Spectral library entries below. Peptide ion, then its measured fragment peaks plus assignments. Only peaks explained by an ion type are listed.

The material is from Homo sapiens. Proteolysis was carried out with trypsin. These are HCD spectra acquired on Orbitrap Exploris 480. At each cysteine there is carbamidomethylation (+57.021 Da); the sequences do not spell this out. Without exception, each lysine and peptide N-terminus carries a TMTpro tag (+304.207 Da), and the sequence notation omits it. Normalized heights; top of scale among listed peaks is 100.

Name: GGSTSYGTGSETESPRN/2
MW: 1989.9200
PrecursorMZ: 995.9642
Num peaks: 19
305.214 11 whole tag
362.235 15 b1
369.187 19 y3-17
386.214 16 y3
473.245 34 y4
506.289 13 b3
607.336 12 b4
694.370 15 b5
703.336 25 y6
857.432 17 b6
914.449 10 b7
929.940 13 b16^2
986.958 21 parent-18^2
987.451 100 parent-17^2
1015.499 15 b8
1134.501 24 y11
1297.557 11 y12
1384.591 17 y13
1518.678 12 b13
Confidence: confident